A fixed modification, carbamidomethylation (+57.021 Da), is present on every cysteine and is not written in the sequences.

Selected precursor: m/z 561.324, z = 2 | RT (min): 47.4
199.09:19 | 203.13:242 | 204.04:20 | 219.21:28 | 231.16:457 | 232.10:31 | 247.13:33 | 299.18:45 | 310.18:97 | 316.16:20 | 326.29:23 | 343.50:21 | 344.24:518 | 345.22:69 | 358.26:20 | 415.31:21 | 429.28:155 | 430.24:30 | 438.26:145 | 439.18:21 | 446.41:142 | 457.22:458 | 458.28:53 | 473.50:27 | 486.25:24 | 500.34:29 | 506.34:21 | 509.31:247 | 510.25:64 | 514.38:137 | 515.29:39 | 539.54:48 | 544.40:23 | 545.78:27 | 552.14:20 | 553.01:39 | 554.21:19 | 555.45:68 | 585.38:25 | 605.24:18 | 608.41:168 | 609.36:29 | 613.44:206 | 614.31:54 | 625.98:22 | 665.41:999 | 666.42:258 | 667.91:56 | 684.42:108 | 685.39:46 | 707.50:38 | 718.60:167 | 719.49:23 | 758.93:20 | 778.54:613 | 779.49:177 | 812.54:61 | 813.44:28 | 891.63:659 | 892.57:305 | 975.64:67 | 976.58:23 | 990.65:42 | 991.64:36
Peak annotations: 310.18 y_2 +YK, 438.26 y_3 +Q, 509.31 y_4 +A, 608.41 y_5 +V, 665.41 y_6 +G, 778.54 y_7 +I, 891.63 y_8 +I, 446.41 y_8^2+, 990.65 y_9 +V, 231.16 b_2 +MV, 344.24 b_3 +I, 457.22 b_4 +I, 514.38 b_5 +G, 613.44 b_6 +V, 684.42 b_7 +A, 812.54 b_8 +Q, 975.64 b_9 +Y, 326.29 b_3-H2O, 203.13 a_2, 316.16 a_3, 429.28 a_4, 585.38 a_6, 439.18 y_3 iso1, 458.28 b_4 iso1, 510.25 y_4 iso1, 515.29 b_5 iso1, 609.36 y_5 iso1, 614.31 b_6 iso1, 685.39 b_7 iso1, 779.49 y_7 iso1, 813.44 b_8 iso1, 892.57 y_8 iso1, 976.58 b_9 iso1
Putative IDs:
1) MVIIGVAQYK	confident, 99%
Chemical formula: C52H88N12O13S | Monoisotopic mass: 1120.6315 Da | Explained intensity: 83% | Bonds covered: 9 of 9 | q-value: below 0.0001 | Order taken from the database: none

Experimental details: Sample species: Cutibacterium granulosum DSM 20700. Digestion was done with trypsin. Which instrument and fragmentation? Orbitrap Fusion Lumos and CID. Fragment tolerance: 0.5 m/z.